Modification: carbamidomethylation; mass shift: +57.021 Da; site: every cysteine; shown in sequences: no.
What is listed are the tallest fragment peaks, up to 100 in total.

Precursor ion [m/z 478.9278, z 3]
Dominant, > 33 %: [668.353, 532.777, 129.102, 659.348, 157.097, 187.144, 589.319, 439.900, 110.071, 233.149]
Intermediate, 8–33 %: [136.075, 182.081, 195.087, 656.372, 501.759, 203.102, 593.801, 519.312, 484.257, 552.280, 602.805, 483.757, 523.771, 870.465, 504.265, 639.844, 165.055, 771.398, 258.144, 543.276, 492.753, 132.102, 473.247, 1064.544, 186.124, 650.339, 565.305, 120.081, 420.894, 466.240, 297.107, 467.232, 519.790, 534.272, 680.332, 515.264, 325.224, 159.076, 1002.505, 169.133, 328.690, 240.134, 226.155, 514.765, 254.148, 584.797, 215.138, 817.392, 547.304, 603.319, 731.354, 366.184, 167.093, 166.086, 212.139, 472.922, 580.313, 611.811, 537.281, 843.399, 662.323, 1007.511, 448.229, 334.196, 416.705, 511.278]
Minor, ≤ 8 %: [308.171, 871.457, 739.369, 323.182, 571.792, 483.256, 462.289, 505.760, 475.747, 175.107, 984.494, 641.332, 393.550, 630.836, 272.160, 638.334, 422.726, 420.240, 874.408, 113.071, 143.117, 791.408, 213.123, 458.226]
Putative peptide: VGTIGHVDHGKTTL (almost certain)
Elemental formula: C62H103N19O20; Share of listed intensity explained: 53%; Bonds covered: 13 of 13; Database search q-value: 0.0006; Species: Homo sapiens; Neutral mass: 1433.762 Da; Stretches of unproven order: none
Annotated peaks: 668.353 y13²⁺, 532.777 y10²⁺, 129.102 a2, 659.348 y13-H2O²⁺, 157.097 b2, 589.319 y11²⁺, 110.071 immonium H, 233.149 y2, 195.087 int. GH, 656.372 y6, 203.102 int. TT, 519.312 y5, 523.771 y10-H2O²⁺, 870.465 y8, 504.265 y9²⁺, 639.844 y12²⁺, 771.398 y7, 258.144 b3, 132.102 y1, 473.247 prec-NH3³⁺, 1064.544 y10, 186.124 int. GK, 565.305 b6, 159.076 int. GT, 328.690 y6²⁺, 240.134 b3-H2O, 254.148 int. GTI-H2O, 215.138 y2-H2O, 547.304 b6-H2O, 167.093 int. GH-CO, 472.922 prec-H2O³⁺, 580.313 y11-H2O²⁺, 334.196 y3, 308.171 int. IGH, 323.182 int. HGK, 462.289 y4, 175.107 int. TT-CO, 630.836 y12-H2O²⁺, 272.160 int. GTI

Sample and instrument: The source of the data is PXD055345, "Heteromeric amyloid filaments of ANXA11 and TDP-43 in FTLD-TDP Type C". Taxon: Homo sapiens. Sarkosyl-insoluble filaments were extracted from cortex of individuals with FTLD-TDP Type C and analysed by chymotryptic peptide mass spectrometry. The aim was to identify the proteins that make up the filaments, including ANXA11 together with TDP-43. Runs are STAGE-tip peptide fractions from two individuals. Recorded for this sample: material: prefrontal cortex, sarkosyl-insoluble filament extract; clinical group: FTLD-TDP type C; extract: sarkosyl-insoluble, chymotrypsin digest; fraction: 4. Protease used: chymotrypsin. Spectra from Q Exactive Plus, fragmentation method HCD.